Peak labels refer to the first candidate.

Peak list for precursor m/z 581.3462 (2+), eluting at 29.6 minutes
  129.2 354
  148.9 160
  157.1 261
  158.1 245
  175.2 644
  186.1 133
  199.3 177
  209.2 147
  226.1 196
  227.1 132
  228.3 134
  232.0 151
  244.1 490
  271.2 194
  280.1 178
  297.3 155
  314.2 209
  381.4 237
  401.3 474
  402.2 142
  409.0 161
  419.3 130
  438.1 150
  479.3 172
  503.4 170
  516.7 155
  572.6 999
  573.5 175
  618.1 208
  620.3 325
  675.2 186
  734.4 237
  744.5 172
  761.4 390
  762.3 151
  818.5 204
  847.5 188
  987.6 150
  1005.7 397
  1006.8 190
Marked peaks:
y1 +R 175.2
y3 +LL 401.3
y7++ 419.3
y9 +PA 1005.7
y9++ 503.4
b7 761.4
b7++ 381.4
b9 +LL 987.6
y1-H2O 157.1
y2-NH3 271.2
b7-NH3 744.5
a1 129.2
a2 226.1
a3 297.3
precursor-H2O++ 572.6
y3 isotope 402.2
b7 isotope 762.3
y9 isotope 1006.8
Best candidate: RPAHAIDLLR - firm
Theoretical neutral mass: 1160.6778 Da; Precursor mass error: +0.0 ppm; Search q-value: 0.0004; Source protein: ATPase (MSMEG_3596, A0QYB1); Location: 599-608

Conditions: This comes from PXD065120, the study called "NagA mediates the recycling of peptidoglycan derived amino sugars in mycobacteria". Sample: Mycolicibacterium smegmatis. Recorded for this sample: material: whole cells; medium: Middlebrook 7H9; time: mid-exponential phase (OD600 0.8); genotype: wild type. Proteolysis: trypsin. MS/MS acquired on Orbitrap Fusion. Fragment masses are of low resolution, good to about 0.5 m/z.